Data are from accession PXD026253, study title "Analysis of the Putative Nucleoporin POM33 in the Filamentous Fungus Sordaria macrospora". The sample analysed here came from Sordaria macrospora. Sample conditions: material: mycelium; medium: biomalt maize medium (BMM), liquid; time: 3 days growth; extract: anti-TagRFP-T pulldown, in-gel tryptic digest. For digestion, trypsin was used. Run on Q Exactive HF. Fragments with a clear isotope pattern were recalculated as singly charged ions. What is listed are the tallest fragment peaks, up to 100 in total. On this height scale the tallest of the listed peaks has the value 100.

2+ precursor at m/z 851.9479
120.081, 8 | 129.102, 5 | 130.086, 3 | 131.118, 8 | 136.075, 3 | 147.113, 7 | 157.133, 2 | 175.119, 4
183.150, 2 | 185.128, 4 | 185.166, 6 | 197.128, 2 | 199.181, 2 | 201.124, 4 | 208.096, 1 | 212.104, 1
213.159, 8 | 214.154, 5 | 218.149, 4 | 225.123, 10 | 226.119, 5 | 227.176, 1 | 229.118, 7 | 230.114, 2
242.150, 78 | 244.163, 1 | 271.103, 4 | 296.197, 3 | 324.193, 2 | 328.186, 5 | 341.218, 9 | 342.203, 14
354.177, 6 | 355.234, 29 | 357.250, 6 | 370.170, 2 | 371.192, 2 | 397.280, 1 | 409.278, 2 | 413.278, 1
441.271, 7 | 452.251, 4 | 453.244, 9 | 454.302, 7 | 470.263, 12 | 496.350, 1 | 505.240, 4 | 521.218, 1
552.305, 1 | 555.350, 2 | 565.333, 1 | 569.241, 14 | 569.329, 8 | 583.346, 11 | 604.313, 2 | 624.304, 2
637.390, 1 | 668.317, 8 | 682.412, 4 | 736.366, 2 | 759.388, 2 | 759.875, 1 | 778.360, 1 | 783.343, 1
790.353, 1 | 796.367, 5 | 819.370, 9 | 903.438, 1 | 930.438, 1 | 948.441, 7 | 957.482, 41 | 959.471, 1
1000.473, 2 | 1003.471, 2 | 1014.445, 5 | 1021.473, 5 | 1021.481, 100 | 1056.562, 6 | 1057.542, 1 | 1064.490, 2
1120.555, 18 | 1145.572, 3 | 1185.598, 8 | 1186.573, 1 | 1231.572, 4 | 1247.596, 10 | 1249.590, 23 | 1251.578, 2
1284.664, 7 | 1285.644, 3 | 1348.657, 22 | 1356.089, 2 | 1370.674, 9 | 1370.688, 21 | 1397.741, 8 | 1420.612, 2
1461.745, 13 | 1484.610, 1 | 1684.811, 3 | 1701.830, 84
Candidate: IQIVEVPQQVC(+71.04)M(+15.99)TK
Conf.: leaning
Observed mass: 1701.881 Da
Peak assignments: y(1) at 147.11; y(4) at 569.24; y(5) at 668.32; y(6) at 796.37; y(8) at 1021.48; y(9) at 1120.56; y(10) at 1249.59; y(11) at 1348.66; y(12) at 1461.75; b(2) at 242.15; b(3) at 355.23; b(4) at 454.30; b(5) at 583.35; b(6) at 682.41; y(1)-H2O at 129.10; y(1)-NH3 at 130.09; y(4)-CH4SO at 505.24; y(5)-CH4SO at 604.31; y(6)-H2O at 778.36; y(8)-CH4SO at 957.48; y(8)-H2O at 1003.47; y(10)-CH4SO at 1185.60; y(10)-H2O at 1231.57; y(11)-CH4SO at 1284.66; y(12)-CH4SO at 1397.74; b(2)-NH3 at 225.12; b(5)-H2O at 565.33; a(2) at 214.15; a(5) at 555.35; int(IV-CO) at 185.17; int(VP) at 197.13; int(VE-CO) at 201.12; int(IV) at 213.16; int(PQ) at 226.12; int(VE) at 229.12; int(IVE-H2O) at 324.19; int(VEV) at 328.19; int(QIV) at 341.22; int(IVE) at 342.20; int(PQQ) at 354.18; int(IVEV) at 441.27; int(VPQQ) at 453.24; int(QIVE) at 470.26